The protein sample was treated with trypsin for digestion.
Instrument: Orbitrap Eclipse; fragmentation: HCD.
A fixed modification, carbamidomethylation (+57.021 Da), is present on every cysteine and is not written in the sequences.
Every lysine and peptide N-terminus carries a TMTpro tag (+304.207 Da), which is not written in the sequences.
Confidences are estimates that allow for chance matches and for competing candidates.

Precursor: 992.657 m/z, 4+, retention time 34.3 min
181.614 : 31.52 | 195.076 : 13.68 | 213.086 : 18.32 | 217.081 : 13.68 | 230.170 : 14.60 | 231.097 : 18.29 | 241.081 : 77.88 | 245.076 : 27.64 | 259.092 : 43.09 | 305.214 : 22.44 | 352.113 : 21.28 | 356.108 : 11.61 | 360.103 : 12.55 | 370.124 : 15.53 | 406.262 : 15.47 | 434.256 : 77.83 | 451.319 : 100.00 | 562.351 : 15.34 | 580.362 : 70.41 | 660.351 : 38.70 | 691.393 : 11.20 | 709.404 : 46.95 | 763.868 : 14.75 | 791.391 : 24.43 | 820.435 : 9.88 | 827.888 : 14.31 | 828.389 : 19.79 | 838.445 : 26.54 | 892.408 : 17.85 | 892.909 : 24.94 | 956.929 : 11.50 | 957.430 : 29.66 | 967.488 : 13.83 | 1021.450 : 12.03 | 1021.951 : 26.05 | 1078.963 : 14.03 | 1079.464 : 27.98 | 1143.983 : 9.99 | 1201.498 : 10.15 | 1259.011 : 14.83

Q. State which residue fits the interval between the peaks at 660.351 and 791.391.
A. For a gap of 131.040, the match is methionine (M), with residue mass 131.040.

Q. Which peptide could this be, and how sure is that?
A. EPEMPGPREES[+79.9663]EEEEDEDDEEEEEEEK
ID confidence: almost certain, 99%

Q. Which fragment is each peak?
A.
217.081  int. ED-CO
231.097  int. EE-CO
241.081  int. EE-H2O
245.076  int. ED
259.092  int. EE
305.214  tag ion
360.103  int. DED
406.262  a1
434.256  b1
451.319  y1
562.351  y2-H2O
580.362  y2
660.351  b3
691.393  y3-H2O
709.404  y3
791.391  b4
820.435  y4-H2O
827.888  b12-H3PO4^2
828.389  b12-H3PO4^2 13C
838.445  y4
892.408  b13-H3PO4^2
892.909  b13-H3PO4^2 13C
956.929  b14-H3PO4^2
967.488  y5
1021.450  b15-H3PO4^2
1021.951  b15-H3PO4^2 13C
1078.963  b16-H3PO4^2
1079.464  b16-H3PO4^2 13C

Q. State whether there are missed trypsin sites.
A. The count is 1, after R8.

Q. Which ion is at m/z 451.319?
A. The ion observed at m/z 451.319 is y1. It represents the last residue (K), charge 1+.

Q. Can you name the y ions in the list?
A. y1, y2, y3, y4 and y5.